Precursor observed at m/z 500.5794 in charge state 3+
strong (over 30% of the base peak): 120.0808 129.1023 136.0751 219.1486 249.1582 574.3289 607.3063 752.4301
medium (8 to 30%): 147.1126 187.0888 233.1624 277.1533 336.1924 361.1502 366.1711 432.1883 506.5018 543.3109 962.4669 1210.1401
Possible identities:
* M(ox)VNAYNALLM(ox)AEK (probable, 90%)
Modified residues: oxidation on M1 and oxidation on M10
Backbone bonds with an ion: 4 of 12
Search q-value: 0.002
Source protein: Subtilase family protein (SAMN05444388_101751, A0A1M5H8U8)
Residues: 528-540
Organism: Flavobacterium johnsoniae
Observed mass: 1498.716 Da
Residues the ladder does not order: M1-N3, Y5-L8, L9-E12
Fragment assignments:
ion	m/z
y(1)	147.1126
y(5)	607.3063
b(3)	361.1502
b(4)	432.1883
y(1)-H2O	129.1023
y(5)-CH4SO	543.3109
Imm-Y	136.0751

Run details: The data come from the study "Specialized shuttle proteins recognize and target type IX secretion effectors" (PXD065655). organism=Flavobacterium johnsoniae. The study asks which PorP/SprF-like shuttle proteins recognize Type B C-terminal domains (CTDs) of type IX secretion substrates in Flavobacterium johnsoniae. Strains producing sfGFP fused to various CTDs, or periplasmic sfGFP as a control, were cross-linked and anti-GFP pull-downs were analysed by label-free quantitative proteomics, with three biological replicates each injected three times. Proteins were proteolysed with trypsin. The spectra were recorded on Q Exactive Plus. Peaks come from MaxQuant's processed lists, in which most multiply charged fragments are given as 1+.